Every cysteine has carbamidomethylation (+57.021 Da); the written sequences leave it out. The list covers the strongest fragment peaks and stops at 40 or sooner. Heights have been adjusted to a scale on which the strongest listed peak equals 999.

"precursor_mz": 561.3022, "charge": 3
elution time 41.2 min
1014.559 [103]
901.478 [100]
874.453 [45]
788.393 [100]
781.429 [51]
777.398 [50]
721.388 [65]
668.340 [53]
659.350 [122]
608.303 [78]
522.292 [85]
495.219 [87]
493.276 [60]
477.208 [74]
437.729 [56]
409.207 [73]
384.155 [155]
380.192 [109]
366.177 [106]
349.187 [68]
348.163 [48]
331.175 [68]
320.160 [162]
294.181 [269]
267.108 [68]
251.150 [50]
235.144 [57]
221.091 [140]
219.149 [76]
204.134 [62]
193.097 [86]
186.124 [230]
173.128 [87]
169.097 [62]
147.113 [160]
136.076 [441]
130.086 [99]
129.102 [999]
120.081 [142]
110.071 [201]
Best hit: GKYGYVLIEHLDFK
How sure: 99%
Precursor mass error: -1.6 ppm; Backbone bonds with an ion: 10 of 13; Precursor neutral mass: 1680.885 Da; Residues whose order the peaks leave open: G1-K2, G4-V6
Ion assignments: Imm-H 110.071; Imm-F 120.081; y1-H2O 129.102; y1-NH3 130.086; Imm-Y 136.076; y1 147.113; b2-NH3 169.097; b2 186.124; YG-CO internal 193.097; YG internal 221.091; HL internal 251.150; EH internal 267.108; y2 294.181; GYV internal 320.160; b3-H2O 331.175; b3 349.187; HLD internal 366.177; IEH internal 380.192; YGY internal 384.155; y3 409.207; LIEH internal 493.276; EHLD internal 495.219; y4 522.292; y5 659.350; b6 668.340; b7 781.429; y6 788.393; y7 901.478; y8 1014.559

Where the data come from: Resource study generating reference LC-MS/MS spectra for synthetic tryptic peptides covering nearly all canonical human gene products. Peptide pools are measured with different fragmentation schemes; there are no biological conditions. Dissociation method: HCD. The sample consists of synthetic peptides.